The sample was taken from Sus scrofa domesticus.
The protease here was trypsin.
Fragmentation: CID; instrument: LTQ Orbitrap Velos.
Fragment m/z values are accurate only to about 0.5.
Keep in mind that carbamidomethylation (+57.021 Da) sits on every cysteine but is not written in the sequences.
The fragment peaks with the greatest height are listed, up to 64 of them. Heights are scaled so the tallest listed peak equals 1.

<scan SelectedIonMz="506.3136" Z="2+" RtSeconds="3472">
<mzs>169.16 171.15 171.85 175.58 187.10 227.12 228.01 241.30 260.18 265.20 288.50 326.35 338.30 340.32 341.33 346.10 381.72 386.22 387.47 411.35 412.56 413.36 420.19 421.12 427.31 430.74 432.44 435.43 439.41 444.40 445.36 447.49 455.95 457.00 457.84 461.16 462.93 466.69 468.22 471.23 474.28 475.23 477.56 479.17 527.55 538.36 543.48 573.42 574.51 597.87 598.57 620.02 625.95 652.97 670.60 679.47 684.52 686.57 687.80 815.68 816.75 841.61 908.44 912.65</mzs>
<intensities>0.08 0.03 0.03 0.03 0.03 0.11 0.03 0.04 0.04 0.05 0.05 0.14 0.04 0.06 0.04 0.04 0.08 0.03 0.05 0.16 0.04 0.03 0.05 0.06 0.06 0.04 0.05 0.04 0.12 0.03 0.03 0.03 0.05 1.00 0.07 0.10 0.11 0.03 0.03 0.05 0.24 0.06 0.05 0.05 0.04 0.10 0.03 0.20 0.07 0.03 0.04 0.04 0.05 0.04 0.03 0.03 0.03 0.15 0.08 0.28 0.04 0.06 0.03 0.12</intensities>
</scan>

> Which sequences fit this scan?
{"VPELVSVLR": 0.99}

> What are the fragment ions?
387.47: y3; 474.28: y4; 573.42: y5; 686.57: y6; 815.68: y7; 912.65: y8; 457.00: y8^2; 326.35: b3; 439.41: b4; 538.36: b5; 169.16: a2; 411.35: a4; 475.23: y4 iso1; 574.51: y5 iso1; 816.75: y7 iso1

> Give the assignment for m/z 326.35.
The signal at m/z 326.35 corresponds to b3, namely the first 3 residues (VPE), charge 1+.

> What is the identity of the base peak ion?
m/z: 457.00 | Ion: y8^2 | Description: the last 8 residues (PELVSVLR), charge 2+

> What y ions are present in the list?
y3, y4, y5, y6, y7 and y8.